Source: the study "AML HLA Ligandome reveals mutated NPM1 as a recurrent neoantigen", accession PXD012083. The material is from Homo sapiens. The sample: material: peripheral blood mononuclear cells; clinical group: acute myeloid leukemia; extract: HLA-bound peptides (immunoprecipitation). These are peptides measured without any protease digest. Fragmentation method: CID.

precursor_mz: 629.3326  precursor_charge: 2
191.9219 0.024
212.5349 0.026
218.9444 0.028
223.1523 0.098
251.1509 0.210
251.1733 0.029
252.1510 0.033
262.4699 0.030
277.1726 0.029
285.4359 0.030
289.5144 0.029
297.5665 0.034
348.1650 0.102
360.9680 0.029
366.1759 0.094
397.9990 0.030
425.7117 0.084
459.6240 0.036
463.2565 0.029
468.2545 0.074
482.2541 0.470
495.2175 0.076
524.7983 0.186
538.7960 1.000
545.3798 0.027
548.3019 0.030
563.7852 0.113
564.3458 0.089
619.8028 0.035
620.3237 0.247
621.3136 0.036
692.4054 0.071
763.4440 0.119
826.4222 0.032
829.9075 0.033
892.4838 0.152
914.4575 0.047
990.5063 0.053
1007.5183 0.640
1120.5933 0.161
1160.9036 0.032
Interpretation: HLDEAQRLLY [0.99]
Theoretical neutral mass: 1256.6513 Da
Share of listed intensity explained: 76%
Bond coverage: 9 of 9
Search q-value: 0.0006
Precursor neutral mass: 1256.651 Da
Order not fixed by the main ion series: none
Peak identities:
223.1523  a2+
251.1509  b2+
348.1650  b3-H2O+
366.1759  b3+
425.7117  b7++
482.2541  b8++
495.2175  b4+
538.7960  b9++
564.3458  y4+
620.3237  prec-H2O++
692.4054  y5+
763.4440  y6+
892.4838  y7+
1007.5183  y8+
1120.5933  y9+